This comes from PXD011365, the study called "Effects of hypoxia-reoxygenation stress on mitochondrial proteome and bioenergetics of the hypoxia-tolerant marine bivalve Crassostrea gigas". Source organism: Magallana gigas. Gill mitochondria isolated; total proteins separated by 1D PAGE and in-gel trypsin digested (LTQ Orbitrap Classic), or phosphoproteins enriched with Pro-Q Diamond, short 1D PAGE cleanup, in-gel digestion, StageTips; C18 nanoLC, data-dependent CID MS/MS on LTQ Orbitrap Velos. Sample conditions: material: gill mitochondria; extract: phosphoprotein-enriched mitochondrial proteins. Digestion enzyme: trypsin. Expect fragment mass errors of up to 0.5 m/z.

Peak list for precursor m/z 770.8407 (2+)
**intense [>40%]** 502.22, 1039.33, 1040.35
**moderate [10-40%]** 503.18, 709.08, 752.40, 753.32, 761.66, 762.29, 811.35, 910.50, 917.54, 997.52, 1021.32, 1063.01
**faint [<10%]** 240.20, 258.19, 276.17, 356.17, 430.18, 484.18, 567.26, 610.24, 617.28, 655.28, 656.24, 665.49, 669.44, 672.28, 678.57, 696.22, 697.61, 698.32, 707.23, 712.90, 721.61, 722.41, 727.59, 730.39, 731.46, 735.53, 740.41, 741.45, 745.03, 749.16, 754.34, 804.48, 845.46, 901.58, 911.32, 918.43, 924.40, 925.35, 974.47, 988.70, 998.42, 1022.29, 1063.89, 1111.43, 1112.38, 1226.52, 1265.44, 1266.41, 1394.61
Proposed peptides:
1. GKEDHEDLDPEEK | very strong, 99%
Monoisotopic mass: 1539.6689 Da | Precursor error: -1.3 ppm | Matched intensity: 52% | Bonds covered: 9 of 12 | Measured neutral mass: 1539.667 Da | Order taken from the database: G1-E3, P10-E11
Matched peaks: b(9) (1039.33), y(4) (502.22), b(9) isotope (1040.35), precursor-H2O++ (761.66), y(4) isotope (503.18), b(7) (811.35), b(9)-H2O (1021.32), y(6) (730.39), y(9) (1111.43), b(11) (1265.44), y(2) (276.17), b(8) (924.40), y(2)-H2O (258.19), b(5) (567.26), y(9) isotope (1112.38), b(4) (430.18), y(8) (974.47), y(5) (617.28), y(7) (845.46), b(8) isotope (925.35), b(11) isotope (1266.41), y(6) isotope (731.46), b(12) (1394.61), b(6) (696.22), y(4)-H2O (484.18), y(10) (1226.52)